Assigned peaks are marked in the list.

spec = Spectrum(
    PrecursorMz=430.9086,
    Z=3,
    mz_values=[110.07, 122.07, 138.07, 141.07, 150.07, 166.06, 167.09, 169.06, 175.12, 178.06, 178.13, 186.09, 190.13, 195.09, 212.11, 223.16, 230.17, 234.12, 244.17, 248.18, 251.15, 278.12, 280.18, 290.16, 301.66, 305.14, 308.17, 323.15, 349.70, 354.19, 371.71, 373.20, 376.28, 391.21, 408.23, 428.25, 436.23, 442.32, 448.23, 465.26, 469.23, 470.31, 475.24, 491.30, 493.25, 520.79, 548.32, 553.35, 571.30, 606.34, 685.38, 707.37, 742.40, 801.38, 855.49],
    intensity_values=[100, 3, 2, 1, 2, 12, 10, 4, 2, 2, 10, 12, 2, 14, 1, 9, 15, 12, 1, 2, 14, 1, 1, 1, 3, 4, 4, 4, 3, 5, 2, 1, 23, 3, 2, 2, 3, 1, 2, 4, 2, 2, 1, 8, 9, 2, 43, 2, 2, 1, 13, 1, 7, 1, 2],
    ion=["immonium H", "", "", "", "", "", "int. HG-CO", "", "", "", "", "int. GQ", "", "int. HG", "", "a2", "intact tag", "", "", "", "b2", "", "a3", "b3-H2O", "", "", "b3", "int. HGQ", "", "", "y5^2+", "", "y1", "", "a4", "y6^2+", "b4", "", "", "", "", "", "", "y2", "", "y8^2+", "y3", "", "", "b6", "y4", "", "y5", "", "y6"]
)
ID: LHGQLGHGDK[TMT6plex] (confidence 99%)
Mods: a TMT 6/10/11-plex tag on K10 | Chemical formula: C53[13C]4H92N17[15N]O16 | Matched intensity: 74% | Backbone bonds with an ion: 8 of 9 | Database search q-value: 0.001 | Organism: Homo sapiens | Residues the ladder does not order: L1-H2

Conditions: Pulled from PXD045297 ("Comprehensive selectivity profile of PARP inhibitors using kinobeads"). Sampled organism(s): Homo sapiens. Sample conditions: material: lysate mix of HEK293, K-562, HepG2 cells and placenta; method: kinobeads pull-down, TMT labelled. enzyme=trypsin.